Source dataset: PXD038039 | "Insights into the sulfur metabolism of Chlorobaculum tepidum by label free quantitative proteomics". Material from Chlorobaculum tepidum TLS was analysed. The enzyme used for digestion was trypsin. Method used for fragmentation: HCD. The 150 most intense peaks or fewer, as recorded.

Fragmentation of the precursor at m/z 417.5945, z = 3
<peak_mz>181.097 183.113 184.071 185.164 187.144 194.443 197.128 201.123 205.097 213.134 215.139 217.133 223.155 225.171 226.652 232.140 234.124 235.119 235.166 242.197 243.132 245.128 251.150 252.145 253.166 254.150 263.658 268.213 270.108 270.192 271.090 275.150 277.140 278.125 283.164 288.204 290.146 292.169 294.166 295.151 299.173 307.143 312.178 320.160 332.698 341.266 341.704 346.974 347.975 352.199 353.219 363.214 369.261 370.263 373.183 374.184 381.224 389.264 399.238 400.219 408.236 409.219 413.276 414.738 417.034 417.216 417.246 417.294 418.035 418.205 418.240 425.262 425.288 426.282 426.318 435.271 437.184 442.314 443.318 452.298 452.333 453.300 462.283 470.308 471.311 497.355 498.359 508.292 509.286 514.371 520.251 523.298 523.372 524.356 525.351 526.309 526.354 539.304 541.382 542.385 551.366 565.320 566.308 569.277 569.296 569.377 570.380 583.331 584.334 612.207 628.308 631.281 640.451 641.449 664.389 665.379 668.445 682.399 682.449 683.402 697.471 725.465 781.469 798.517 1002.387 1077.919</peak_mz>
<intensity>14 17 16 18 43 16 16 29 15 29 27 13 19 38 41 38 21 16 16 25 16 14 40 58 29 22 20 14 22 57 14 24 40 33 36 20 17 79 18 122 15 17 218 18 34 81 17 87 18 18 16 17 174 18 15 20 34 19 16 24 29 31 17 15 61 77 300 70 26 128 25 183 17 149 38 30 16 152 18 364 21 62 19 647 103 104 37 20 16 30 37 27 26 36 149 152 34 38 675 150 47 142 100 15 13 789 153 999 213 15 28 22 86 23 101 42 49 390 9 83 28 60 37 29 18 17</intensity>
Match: RLVTVVGTLHR (prob. 99%)
Calculated monoisotopic mass: 1249.7619 Da
Share of listed intensity explained: 74%
Cleavages seen: 8 of 10
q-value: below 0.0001
From protein: Ribonuclease R (rnr, Q8KF23)
Location: 138-148
Species: Chlorobaculum tepidum
Precursor neutral mass: 1249.762 Da
Marked peaks: y(2) 312.18 | y(3) 425.26 | y(3)++ 213.13 | y(4) 526.31 | y(4)++ 263.66 | y(5) 583.33 | y(5)++ 292.17 | y(6) 682.40 | y(6)++ 341.70 | y(7) 781.47 | b(2) 270.19 | b(3) 369.26 | b(4) 470.31 | b(5) 569.38 | b(6) 668.45 | b(7) 725.47 | y(2)-H2O 294.17 | y(2)-NH3 295.15 | y(3)-NH3 408.24 | y(4)-NH3 509.29 | y(5)-H2O 565.32 | y(5)-NH3 566.31 | y(5)-H2O++ 283.16 | y(6)-H2O 664.39 | y(6)-NH3 665.38 | y(6)-H2O++ 332.70 | b(2)-NH3 253.17 | b(4)-H2O 452.30 | b(4)-H2O++ 226.65 | b(5)-H2O 551.37 | a(2) 242.20 | a(3) 341.27 | a(4) 442.31 | a(5) 541.38 | a(6) 640.45 | a(7) 697.47 | internal-VT-H2O 183.11 | internal-TL-CO 187.14 | internal-TL-H2O 197.13 | internal-VT 201.12 | internal-TL 215.14 | internal-LH-CO 223.16 | internal-LH 251.15 | internal-TLH 352.20 | internal-GTLH 409.22 | internal-LVTV 413.28 | b(3) isotope 370.26 | a(4) isotope 443.32 | b(4)-H2O isotope 453.30 | b(4) isotope 471.31 | a(5) isotope 542.39 | b(5) isotope 570.38 | y(5) isotope 584.33 | a(6) isotope 641.45 | y(6) isotope 683.40